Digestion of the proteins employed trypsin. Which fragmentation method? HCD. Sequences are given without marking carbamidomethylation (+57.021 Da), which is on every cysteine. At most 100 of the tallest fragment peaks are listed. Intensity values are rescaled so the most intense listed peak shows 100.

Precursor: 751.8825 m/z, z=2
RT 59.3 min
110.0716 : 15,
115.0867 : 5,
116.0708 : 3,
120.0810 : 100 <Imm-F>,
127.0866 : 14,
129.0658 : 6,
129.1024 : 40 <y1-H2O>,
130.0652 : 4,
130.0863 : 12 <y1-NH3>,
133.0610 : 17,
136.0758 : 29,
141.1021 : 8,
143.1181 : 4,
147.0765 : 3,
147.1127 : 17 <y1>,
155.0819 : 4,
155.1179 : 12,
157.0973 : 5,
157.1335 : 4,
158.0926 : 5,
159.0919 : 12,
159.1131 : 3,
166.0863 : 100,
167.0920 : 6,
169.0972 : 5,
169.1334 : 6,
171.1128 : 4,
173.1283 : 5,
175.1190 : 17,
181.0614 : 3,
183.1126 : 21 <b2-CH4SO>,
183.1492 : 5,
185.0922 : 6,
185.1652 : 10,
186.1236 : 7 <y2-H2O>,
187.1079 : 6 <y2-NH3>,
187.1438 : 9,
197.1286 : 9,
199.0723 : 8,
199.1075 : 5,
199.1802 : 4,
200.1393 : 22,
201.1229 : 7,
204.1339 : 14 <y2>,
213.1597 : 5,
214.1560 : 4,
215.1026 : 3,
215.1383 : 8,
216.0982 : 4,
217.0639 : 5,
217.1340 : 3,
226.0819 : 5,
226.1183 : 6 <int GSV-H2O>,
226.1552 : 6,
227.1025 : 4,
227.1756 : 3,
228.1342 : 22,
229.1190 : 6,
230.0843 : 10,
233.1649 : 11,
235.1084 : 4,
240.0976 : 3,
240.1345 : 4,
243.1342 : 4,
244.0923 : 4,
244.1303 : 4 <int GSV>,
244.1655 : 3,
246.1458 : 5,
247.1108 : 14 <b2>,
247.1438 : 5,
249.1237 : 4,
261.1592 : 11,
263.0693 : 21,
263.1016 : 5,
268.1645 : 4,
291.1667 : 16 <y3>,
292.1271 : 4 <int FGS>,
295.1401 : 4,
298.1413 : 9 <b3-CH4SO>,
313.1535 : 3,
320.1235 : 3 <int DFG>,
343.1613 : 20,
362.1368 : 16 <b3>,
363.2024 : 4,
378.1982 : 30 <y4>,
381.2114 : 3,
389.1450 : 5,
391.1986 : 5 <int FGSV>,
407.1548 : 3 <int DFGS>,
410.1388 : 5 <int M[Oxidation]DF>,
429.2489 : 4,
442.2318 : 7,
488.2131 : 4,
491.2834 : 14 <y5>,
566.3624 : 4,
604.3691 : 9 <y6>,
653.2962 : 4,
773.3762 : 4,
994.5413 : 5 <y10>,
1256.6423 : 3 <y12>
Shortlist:
1. VM[Oxidation]DFGSVFLLSSGK - 99%
Modified residues: oxidation on M2
Elemental formula: C68H107N15O21S
Calculated mass: 1501.7487 Da
Mass error: +1.2 ppm
Intensity explained: 37%
Backbone bonds with an ion: 9 of 13
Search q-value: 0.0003
Residues the ladder does not order: V1-M2, G5-F8